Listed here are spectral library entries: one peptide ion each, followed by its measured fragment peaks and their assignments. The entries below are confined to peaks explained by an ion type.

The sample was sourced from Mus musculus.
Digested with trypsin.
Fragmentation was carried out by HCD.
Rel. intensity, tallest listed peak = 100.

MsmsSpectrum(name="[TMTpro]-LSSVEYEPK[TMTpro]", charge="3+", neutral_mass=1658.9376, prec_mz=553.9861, mz_values=[136.0757, 229.1184, 265.1183, 274.6904, 275.1028, 293.1134, 305.2138, 390.3045, 418.2989, 451.3207, 487.3204, 505.3317, 548.3737, 564.3682, 574.3534, 592.3638, 659.4050, 663.4379, 673.4200, 677.4169, 691.4319, 792.4798, 802.4661, 820.4748, 840.4811, 955.5434, 983.5370, 1084.5881, 1112.5823], intensity_values=[100, 3, 11, 46, 3, 8, 7, 2, 10, 36, 3, 8, 96, 3, 15, 28, 7, 8, 4, 4, 32, 7, 2, 80, 2, 4, 11, 2, 5], label=["immonium Y", "int. VE", "int. EY-CO", "y2(2+)", "int. EY-H2O", "int. EY", "tag ion", "a1", "b1", "y1", "b2-H2O", "b2", "y2", "a3", "b3-H2O", "b3", "y3-H2O", "a4", "b4-H2O", "y3", "b4", "a5", "b5-H2O", "b5", "y4", "a6", "b6", "a7", "b7"])
Match confidence: 0.99